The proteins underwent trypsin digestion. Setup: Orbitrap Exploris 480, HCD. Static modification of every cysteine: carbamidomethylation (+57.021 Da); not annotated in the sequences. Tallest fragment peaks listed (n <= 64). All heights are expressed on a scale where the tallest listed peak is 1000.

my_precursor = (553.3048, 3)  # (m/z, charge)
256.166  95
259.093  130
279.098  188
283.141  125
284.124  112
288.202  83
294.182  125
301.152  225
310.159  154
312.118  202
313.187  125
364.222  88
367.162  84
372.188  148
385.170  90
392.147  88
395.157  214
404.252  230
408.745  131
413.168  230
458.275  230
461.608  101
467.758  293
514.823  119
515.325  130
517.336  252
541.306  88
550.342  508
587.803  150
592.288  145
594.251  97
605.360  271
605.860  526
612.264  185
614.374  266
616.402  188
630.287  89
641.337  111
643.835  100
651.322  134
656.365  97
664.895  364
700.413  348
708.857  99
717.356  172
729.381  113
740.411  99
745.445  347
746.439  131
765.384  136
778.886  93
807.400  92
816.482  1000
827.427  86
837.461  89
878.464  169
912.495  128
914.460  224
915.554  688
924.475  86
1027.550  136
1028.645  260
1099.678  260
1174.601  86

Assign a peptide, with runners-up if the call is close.
EEATQALVAEVLKEK 99%

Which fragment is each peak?
b2 at 259.093 | ATQ-H2O internal at 283.141 | ATQ internal at 301.152 | b3-H2O at 312.118 | QAL internal at 313.187 | y6-H2O++ at 364.222 | ATQA internal at 372.188 | y3 at 404.252 | y7++ at 408.745 | b4-H2O at 413.168 | y8++ at 458.275 | y9++ at 514.823 | y9++ isotope at 515.325 | y4 at 517.336 | y10++ at 550.342 | y11-H2O++ at 605.360 | y11-NH3++ at 605.860 | b6-H2O at 612.264 | y11++ at 614.374 | y5 at 616.402 | y12++ at 664.895 | y13++ at 700.413 | y6 at 745.445 | y7 at 816.482 | y8 at 915.554 | y9 at 1028.645 | y10 at 1099.678